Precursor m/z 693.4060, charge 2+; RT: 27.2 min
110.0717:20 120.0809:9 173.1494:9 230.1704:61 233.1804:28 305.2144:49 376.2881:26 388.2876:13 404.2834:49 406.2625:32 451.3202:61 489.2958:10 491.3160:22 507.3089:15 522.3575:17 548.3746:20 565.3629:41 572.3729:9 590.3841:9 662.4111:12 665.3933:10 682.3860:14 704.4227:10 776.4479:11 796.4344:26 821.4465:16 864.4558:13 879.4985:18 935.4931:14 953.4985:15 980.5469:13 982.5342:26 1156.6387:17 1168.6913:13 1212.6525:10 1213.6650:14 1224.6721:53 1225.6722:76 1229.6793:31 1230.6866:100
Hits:
1. (+304.21)-VSVNC(+57.02)AK(+304.21) [0.99]
PTMs: a TMTpro tag on the N-terminus, carbamidomethylation on C5 and a TMTpro tag on K7; Matched intensity: 34%; Protein match: Oxysterol-binding protein-related protein 11 (OSBPL11, Q9BXB4); Protein positions: 587-593; Protein's organism: Homo sapiens; Measured neutral mass: 1384.797 Da
Marked peaks: 451.3202 [y1]; 522.3575 [y2]; 682.3860 [y3]; 796.4344 [y4]; 982.5342 [y6]; 404.2834 [b1]; 491.3160 [b2]; 590.3841 [b3]; 704.4227 [b4]; 864.4558 [b5]; 935.4931 [b6]; 572.3729 [b3-H2O]; 376.2881 [a1]; 305.2144 [whole tag]

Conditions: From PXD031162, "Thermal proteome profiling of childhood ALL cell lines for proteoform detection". Biological source: Homo sapiens. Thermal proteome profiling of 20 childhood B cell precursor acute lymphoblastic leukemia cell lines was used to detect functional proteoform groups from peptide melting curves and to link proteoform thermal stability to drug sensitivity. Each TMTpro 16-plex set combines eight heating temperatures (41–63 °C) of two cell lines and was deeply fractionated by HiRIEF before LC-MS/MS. Sample details: material: cells; health: childhood B cell precursor acute lymphoblastic leukemia; extract: soluble protein after heat treatment; fraction: 56. Digest: trypsin. Instrument: Q Exactive HF; fragmentation: HCD.